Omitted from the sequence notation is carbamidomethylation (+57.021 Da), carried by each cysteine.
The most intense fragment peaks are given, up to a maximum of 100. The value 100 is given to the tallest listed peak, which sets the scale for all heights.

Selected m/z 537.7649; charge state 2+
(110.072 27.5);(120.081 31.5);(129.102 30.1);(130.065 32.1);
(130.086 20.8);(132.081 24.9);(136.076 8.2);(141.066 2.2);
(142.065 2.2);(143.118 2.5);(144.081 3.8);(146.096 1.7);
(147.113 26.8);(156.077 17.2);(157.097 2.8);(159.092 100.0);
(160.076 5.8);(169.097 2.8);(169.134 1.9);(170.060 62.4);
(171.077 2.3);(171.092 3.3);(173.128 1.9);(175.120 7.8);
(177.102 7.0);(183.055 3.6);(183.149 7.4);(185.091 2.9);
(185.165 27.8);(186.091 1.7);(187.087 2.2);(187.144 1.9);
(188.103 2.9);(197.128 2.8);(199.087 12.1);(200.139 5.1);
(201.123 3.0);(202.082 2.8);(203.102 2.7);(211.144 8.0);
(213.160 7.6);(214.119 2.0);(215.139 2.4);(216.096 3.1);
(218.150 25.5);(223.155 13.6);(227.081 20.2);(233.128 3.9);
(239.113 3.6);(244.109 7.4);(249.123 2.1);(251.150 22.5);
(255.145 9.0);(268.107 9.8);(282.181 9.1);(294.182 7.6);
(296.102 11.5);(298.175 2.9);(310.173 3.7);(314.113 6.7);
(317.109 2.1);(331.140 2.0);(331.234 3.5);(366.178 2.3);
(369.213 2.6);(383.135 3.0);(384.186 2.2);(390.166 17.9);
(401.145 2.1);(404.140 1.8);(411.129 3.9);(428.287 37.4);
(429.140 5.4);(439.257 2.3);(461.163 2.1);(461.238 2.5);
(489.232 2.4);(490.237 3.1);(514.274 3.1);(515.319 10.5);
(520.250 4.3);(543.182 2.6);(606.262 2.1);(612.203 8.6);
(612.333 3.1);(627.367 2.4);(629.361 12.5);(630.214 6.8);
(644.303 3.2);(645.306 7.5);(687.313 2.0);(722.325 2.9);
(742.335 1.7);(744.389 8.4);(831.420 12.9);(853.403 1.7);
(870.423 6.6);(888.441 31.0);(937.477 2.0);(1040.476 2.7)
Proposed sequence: WGSDNSPLAK
How sure: 0.99
Modified residues: none; Molecular formula: C47H71N13O16; Precursor error: +1.0 ppm; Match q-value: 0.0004; Precursor neutral mass: 1073.515 Da; Order taken from the database: none
Annotation: y1-H2O 129.102 | y1-NH3 130.086 | y1 147.113 | immonium W 159.092 | y2-H2O 200.139 | y2-NH3 201.123 | y2 218.150 | b2 244.109 | internal PLA 282.181 | internal SPL 298.175 | internal SDN 317.109 | b3 331.140 | y3 331.234 | internal SPLA 369.213 | internal SDNS 404.140 | y4 428.287 | y5 515.319 | b5-NH3 543.182 | y6-NH3 612.333 | y6 629.361 | b6-NH3 630.214 | y7 744.389 | y8 831.420 | y9 888.441

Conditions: The study's record names Spodoptera frugiperda and Trichoplusia ni. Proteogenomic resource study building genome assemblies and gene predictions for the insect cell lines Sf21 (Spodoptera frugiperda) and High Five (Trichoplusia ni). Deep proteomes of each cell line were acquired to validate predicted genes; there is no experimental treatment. Sample conditions: strain: Sf21; material: cells; extract: tryptic peptides, high pH reversed-phase prefractionated; method: MaxQuant Andromeda peak list, HCD FTMS. Peptides were produced with trypsin as the protease. Fragment m/z values are singly charged equivalents where a charge could be assigned, and as recorded otherwise.